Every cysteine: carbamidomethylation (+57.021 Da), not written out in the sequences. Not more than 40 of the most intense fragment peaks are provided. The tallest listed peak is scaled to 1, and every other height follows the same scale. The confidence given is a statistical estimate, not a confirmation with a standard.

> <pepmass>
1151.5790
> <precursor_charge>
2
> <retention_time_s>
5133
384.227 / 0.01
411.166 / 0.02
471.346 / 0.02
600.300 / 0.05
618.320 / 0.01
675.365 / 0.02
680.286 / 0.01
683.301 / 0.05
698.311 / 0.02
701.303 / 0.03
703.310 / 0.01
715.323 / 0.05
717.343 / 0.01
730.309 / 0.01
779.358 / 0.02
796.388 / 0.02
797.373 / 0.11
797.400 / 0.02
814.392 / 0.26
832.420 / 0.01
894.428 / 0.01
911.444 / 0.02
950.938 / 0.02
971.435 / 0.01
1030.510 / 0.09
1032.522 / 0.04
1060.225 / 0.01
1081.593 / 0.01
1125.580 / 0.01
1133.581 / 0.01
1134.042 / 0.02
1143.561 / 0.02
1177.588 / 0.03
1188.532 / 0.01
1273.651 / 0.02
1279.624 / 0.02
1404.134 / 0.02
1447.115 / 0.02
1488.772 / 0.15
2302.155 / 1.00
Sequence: GNVLSEDVPLTFPTDVVEGSAR, probability 0.90
Modified residues: none | Bond coverage: 9 of 21
Peak labels: y6 (618.32), y8 (832.42), y10 (1030.51), y11 (1177.59), y14 (1488.77), b4 (384.23), b6 (600.30), b7 (715.32), b8 (814.39), b9 (911.44), b11 (1125.58), b7-NH3 (698.31), b8-H2O (796.39), b8-NH3 (797.37), b9-NH3 (894.43), p (2302.16)

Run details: The study characterises the proteome of rainbow trout coelomic fluid and looks for proteins that explain why salmonid eggs stay viable after ovulation. Coelomic fluid from three salmonid species was compared with ovarian fluid from non-salmonid fishes. Rainbow trout coelomic fluid was also fractionated by gel filtration and anion exchange, and the fractions that preserved egg viability were analysed. The digesting enzyme was trypsin. Instrument for these spectra: timsTOF Pro.